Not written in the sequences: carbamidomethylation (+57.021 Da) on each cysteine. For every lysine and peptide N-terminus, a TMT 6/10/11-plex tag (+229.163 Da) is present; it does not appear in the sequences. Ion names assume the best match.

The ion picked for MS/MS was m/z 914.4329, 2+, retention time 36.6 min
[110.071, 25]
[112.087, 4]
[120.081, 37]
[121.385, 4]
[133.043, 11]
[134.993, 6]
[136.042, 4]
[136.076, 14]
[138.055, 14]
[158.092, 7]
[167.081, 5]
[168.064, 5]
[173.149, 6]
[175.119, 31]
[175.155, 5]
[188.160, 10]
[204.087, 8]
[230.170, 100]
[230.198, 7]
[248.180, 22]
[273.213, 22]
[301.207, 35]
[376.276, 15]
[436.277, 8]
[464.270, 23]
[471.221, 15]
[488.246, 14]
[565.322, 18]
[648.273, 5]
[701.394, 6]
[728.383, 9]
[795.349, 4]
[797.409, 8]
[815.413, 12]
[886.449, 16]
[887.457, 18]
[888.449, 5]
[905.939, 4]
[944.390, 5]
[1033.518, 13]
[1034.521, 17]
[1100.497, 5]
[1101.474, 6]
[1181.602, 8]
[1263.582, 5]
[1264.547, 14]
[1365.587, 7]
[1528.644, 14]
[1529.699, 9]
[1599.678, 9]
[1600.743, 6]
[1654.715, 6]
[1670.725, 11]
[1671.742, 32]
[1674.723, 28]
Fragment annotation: 175.119 (y1 +R); 488.246 (y4 +PSE); 648.273 (y5 +C); 795.349 (y6 +F); 301.207 (b1 +A); 464.270 (b2 +Y); 565.322 (b3 +T); 728.383 (b4 +Y); 815.413 (b5 +S); 886.449 (b6 +A); 1033.518 (b7 +F); 158.092 (y1-NH3); 471.221 (y4-NH3); 797.409 (b5-H2O); 273.213 (a1); 436.277 (a2); 112.087 (imm(R-NH3)); 120.081 (imm(F)); 133.043 (imm(C(cam))); 136.076 (imm(Y)); 230.170 (intact tag); 887.457 (b6 13C)
Best candidate: AYTYSAFFCPSER
Posterior probability: 0.99
Alternative assignments: -
Calculated monoisotopic mass: 1826.8501 Da | Mass error: +0.6 ppm | Matched intensity: 56% | Bond coverage: 10 of 12 | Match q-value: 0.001 | Protein match: C3 and PZP-like alpha-2-macroglobulin domain-containing protein 8 (CPAMD8, Q8IZJ3) | Protein positions: 938-950 | Organism: Homo sapiens | Measured neutral mass: 1826.851 Da

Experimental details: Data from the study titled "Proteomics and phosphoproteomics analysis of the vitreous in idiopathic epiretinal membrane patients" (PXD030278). The sample was sourced from Homo sapiens. Sample details: material: vitreous humor. Protease for the digest: trypsin. Fragmentation: HCD; instrument: Orbitrap Exploris 480.